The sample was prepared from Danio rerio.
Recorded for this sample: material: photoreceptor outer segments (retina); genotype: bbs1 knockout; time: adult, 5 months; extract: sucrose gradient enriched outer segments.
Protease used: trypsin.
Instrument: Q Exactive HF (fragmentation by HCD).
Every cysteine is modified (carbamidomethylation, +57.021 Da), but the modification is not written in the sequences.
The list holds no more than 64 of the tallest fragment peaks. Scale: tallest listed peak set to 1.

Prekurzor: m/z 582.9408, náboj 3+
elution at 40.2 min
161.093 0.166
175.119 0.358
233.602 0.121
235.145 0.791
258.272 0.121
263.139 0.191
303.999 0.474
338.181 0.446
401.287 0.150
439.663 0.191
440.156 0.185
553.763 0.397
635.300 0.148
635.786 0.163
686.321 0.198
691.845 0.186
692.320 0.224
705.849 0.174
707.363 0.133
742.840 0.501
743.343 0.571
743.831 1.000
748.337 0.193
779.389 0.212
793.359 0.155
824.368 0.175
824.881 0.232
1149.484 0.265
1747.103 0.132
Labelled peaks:
- 175.119: y1
- 235.145: a2
- 263.139: b2
- 553.763: y9++
- 635.300: y10++
- 692.320: y11++
- 742.840: y12++
- 743.343: y12++ isotope
- 779.389: y6
- 824.368: y13++
Best hit: VYTNYPTEGERFDR (very high, 99%)
Formula: C77H111N21O26 | Calculated monoisotopic mass: 1745.8009 Da | Error: -0.2 ppm | Matched intensity: 43% | Species: Danio rerio | Stretches of unproven order: P6-E8, G9-D13